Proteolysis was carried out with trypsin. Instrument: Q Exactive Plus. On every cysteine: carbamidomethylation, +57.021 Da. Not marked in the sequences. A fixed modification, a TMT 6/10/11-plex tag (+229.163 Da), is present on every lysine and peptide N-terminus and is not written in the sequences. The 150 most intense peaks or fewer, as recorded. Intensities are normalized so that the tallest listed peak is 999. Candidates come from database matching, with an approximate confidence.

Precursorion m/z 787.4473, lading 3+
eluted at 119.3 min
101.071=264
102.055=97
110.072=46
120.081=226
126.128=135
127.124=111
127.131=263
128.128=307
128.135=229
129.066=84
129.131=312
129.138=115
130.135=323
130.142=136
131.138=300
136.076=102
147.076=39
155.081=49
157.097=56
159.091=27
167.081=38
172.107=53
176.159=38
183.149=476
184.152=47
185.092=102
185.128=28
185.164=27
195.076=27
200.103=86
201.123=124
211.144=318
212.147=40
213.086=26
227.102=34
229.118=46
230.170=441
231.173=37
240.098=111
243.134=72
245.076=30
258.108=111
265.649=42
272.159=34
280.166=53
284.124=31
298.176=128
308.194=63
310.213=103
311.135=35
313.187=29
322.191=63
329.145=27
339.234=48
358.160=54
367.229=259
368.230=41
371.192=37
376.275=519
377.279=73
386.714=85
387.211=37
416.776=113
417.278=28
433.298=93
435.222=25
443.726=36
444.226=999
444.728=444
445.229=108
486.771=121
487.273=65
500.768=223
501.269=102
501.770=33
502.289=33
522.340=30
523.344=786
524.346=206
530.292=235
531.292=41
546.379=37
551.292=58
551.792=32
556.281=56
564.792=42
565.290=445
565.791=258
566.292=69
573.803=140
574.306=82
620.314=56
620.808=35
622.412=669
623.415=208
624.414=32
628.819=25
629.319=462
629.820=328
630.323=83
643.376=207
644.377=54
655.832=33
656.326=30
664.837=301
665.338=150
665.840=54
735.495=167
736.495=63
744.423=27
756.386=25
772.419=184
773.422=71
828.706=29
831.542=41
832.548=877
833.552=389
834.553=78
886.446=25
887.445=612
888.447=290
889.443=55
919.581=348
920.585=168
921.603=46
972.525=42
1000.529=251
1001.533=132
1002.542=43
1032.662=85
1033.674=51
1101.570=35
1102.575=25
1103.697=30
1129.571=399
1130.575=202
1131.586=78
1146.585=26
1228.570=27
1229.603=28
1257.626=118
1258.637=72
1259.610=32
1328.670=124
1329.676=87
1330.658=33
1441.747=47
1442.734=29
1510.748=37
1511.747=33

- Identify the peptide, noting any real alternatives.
  1) HYLEDLEQALSPIVFK [99%]

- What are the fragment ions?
  101.07 (imm Q), 102.06 (imm E), 110.07 (imm H), 120.08 (imm F), 126.13 (reporter ion), 127.12 (reporter ion), 127.13 (reporter ion), 128.13 (reporter ion), 128.14 (reporter ion), 129.13 (reporter ion), 129.14 (reporter ion), 130.14 (reporter ion), 130.14 (reporter ion), 131.14 (reporter ion), 136.08 (imm Y), 157.10 (SP-CO internal), 167.08 (SP-H2O internal), 172.11 (QA-CO internal), 183.15 (PI-CO internal), 184.15 (PI-CO internal 13C), 185.09 (SP internal), 185.13 (AL internal), 200.10 (QA internal), 201.12 (LS internal), 211.14 (PI internal), 212.15 (PI internal 13C), 229.12 (DL internal), 230.17 (whole tag), 231.17 (whole tag 13C), 240.10 (EQ-H2O internal), 243.13 (LE internal), 245.08 (ED internal), 258.11 (EQ internal), 265.65 (b2^2), 272.16 (ALS internal), 280.17 (LSP-H2O internal), 298.18 (LSP internal), 310.21 (PIV internal), 311.14 (EQA-H2O internal), 313.19 (b3-H2O^2), 322.19 (b3^2), 329.15 (EQA internal), 339.23 (a1), 358.16 (LED internal), 367.23 (b1), 368.23 (b1 13C), 371.19 (LEQ internal), 376.28 (y1), 377.28 (y1 13C), 386.71 (b4^2), 387.21 (b4^2 13C), 416.78 (y5^2), 417.28 (y5^2 13C), 435.22 (b5-H2O^2), 444.23 (b5^2), 444.73 (b5^2 13C), 445.23 (b5^2 13C2), 500.77 (b6^2), 501.27 (b6^2 13C), 501.77 (b6^2 13C2), 523.34 (y2), 524.35 (y2 13C), 530.29 (b2), 531.29 (b2 13C), 556.28 (b7-H2O^2), 565.29 (b7^2), 565.79 (b7^2 13C), 566.29 (b7^2 13C2), 620.31 (b8-H2O^2), 622.41 (y3), 623.42 (y3 13C), 624.41 (y3 13C2), 629.32 (b8^2), 629.82 (b8^2 13C), 630.32 (b8^2 13C2), 643.38 (b3), 644.38 (b3 13C), 655.83 (b9-H2O^2), 664.84 (b9^2), 665.34 (b9^2 13C), 665.84 (b9^2 13C2), 735.50 (y4), 736.50 (y4 13C), 744.42 (a4), 756.39 (b11-NH3^2), 772.42 (b4), 773.42 (b4 13C), 832.55 (y5), 833.55 (y5 13C), 834.55 (y5 13C2), 887.45 (b5), 888.45 (b5 13C), 889.44 (b5 13C2), 919.58 (y6), 920.59 (y6 13C), 1000.53 (b6), 1001.53 (b6 13C), 1002.54 (b6 13C2), 1032.66 (y7), 1101.57 (a7), 1102.58 (a7 13C), 1103.70 (y8), 1129.57 (b7), 1130.58 (b7 13C), 1131.59 (b7 13C2), 1257.63 (b8), 1258.64 (b8 13C), 1328.67 (b9), 1329.68 (b9 13C), 1441.75 (b10)